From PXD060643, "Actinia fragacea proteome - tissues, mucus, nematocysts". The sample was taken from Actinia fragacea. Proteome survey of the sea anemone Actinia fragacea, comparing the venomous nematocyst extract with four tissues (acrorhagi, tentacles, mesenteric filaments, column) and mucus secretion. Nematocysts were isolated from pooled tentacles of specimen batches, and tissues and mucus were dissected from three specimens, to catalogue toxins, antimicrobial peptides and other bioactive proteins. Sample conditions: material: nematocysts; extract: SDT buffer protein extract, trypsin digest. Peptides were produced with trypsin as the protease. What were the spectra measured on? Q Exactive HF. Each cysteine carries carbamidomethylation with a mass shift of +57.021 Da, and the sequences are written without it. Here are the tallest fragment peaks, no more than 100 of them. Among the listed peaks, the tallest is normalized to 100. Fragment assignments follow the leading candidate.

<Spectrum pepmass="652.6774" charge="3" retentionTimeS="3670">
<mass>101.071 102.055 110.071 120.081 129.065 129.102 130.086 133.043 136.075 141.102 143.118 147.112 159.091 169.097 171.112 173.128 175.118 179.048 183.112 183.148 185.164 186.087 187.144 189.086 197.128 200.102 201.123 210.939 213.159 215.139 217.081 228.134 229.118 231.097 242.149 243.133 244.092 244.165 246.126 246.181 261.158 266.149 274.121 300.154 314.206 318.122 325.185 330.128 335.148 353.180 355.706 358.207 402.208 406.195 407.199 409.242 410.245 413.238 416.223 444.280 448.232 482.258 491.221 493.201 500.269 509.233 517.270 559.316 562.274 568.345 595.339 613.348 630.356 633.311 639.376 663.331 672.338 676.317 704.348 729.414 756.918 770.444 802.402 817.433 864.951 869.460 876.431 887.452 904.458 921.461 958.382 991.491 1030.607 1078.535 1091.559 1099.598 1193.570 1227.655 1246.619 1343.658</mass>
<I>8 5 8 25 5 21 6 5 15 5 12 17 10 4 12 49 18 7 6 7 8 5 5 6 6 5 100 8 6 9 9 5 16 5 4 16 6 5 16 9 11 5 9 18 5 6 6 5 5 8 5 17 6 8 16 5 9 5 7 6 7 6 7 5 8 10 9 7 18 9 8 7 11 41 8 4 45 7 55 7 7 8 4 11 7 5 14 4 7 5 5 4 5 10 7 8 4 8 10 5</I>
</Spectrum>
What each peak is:
* 102.055 = Imm-E
* 133.043 = Imm-C(cam)
* 141.102 = PA-CO internal
* 143.118 = IG-CO internal
* 169.097 = PA internal
* 171.112 = IG internal
* 173.128 = a2
* 175.118 = y1
* 183.112 = b2-H2O
* 185.164 = VI-CO internal
* 186.087 = AN internal
* 201.123 = b2
* 213.159 = VI internal
* 215.139 = EL-CO internal
* 228.134 = NI internal
* 243.133 = EL internal
* 246.126 = IC-CO internal
* 266.149 = PPA internal
* 274.121 = IC internal
* 300.154 = IGE internal
* 314.206 = b3
* 318.122 = y2-NH3
* 335.148 = y2
* 353.180 = PPAS internal
* 413.238 = IGEL internal
* 448.232 = y3
* 482.258 = b5-H2O
* 500.269 = b5
* 562.274 = y4
* 595.339 = b6-H2O
* 613.348 = b6
* 633.311 = y5
* 663.331 = y13-H2O++
* 672.338 = y13++
* 704.348 = y6
* 817.433 = y7
* 904.458 = y8
* 991.491 = y9
* 1078.535 = y10
* 1246.619 = y12
* 1343.658 = y13
Rank 1: TVIGELPPASSSLAANICR
Match confidence: very high, 99%
Also possible: none
Calculated mass: 1955.0146 Da
Precursor error: -2.2 ppm
Share of listed intensity explained: 55%
Bond coverage: 15 of 18
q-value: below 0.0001
Order not fixed by the main ion series: T1-V2, G4-E5, P8-A9